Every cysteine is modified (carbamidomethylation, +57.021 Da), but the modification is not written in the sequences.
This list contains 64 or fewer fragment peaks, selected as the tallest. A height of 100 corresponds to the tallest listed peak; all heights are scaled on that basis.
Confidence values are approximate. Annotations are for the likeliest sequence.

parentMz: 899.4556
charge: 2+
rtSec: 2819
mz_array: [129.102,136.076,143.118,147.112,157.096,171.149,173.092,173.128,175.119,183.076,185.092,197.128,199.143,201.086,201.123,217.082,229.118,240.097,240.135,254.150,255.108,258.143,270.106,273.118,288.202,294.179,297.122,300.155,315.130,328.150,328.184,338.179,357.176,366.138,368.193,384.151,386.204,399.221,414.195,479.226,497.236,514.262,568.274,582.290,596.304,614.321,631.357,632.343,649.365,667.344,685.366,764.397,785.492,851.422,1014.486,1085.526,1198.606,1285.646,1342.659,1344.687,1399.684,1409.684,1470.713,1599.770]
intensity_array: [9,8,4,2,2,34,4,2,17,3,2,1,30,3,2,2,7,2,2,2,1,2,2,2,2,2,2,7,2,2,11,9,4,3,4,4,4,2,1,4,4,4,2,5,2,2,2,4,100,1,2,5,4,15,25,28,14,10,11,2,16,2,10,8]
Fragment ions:
- 175.119: y1 +R
- 338.179: y2 +Y
- 649.365: y5 +PTI
- 764.397: y6 +D
- 851.422: y7 +S
- 1014.486: y8 +Y
- 1085.526: y9 +A
- 1198.606: y10 +L
- 1285.646: y11 +S
- 1342.659: y12 +G
- 1399.684: y13 +G
- 1470.713: y14 +A
- 1599.770: y15 +E
- 199.143: b2 +VV
- 328.184: b3 +E
- 399.221: b4 +A
- 631.357: y5-H2O
- 632.343: y5-NH3
- 582.290: b7-H2O
- 171.149: a2
- 173.092: internal EA-CO
- 173.128: internal SL-CO
- 183.076: internal EA-H2O
- 201.086: internal EA
- 201.123: internal SL
- 229.118: internal VE
- 240.135: internal GSL-H2O
- 258.143: internal GSL
- 273.118: internal AGGS
- 300.155: internal VEA
- 315.130: internal EAGG
- 357.176: internal VEAG
- 136.076: imm Y
Match: VVEAGGSLAYSDPTIYR
How sure: secure
Also possible: none close
Chemical formula: C80H124N20O27
Theoretical neutral mass: 1796.8945 Da
Intensity explained: 83%
Cleavages seen: 13 of 16
Protein's organism: Phaeodactylum tricornutum
Order not fixed by the main ion series: P13-I15

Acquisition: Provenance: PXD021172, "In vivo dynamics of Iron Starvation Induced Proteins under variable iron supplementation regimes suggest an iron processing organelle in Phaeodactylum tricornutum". The sample is from Phaeodactylum tricornutum. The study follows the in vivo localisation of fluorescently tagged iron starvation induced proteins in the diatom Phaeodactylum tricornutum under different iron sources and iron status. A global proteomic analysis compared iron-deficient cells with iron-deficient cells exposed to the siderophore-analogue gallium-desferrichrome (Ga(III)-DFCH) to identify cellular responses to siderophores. Sample conditions: material: cells. Proteolysis was carried out with trypsin. Spectrometer: Q Exactive Plus.